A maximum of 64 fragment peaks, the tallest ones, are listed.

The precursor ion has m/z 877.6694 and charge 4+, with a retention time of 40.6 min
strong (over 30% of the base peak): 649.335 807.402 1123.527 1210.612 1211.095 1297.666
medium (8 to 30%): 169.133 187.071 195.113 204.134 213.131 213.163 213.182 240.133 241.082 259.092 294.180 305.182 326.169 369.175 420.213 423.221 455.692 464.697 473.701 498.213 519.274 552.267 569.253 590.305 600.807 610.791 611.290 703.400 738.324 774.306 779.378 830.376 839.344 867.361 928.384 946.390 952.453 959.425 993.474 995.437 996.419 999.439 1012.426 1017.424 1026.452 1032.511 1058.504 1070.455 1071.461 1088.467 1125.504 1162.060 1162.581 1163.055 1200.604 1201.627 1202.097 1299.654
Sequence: EEKEEETAAAPPVEEGEEQKPPAAEELAVDTGK [0.90]
Modified residues: none | Monoisotopic mass: 3506.6424 Da | Precursor error: +1.7 ppm | Backbone bonds with an ion: 15 of 32 | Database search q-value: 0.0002 | Protein: Nuclear receptor corepressor 2 (NCOR2, Q9Y618) | Taxon: Homo sapiens | Observed mass: 3506.648 Da
Fragment ions:
187.07,internal EG
195.11,internal PP
204.13,y2
240.13,internal AAP
241.08,b2-18
259.09,b2
294.18,internal PPV
305.18,y3
326.17,internal PVE
369.18,b3-18
420.21,y4
423.22,internal PPVE
464.70,b8-18(2+)
473.70,b8(2+)
498.21,b4-18
519.27,y5
552.27,internal PPVEE
590.31,y6
600.81,y12(2+)
649.34,y13(2+)
703.40,y7
774.31,b6
807.40,y23(3+)
928.38,b8-18
946.39,b8
999.44,b9-18
1017.42,b9
1032.51,y10
1070.46,b10-18
1071.46,b10-17
1088.47,b10
1162.06,y22(2+)
1200.60,y12
1202.10,y23-17(2+)
1210.61,y23(2+)
1297.67,y13

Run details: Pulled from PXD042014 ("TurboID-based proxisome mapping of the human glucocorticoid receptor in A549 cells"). Species sampled: Homo sapiens. The sample: strain: A549; material: cells; extract: streptavidin pull-down of biotinylated proteins. Enzyme used for proteolysis: trypsin. MS instrument: Q Exactive HF | fragmentation: HCD.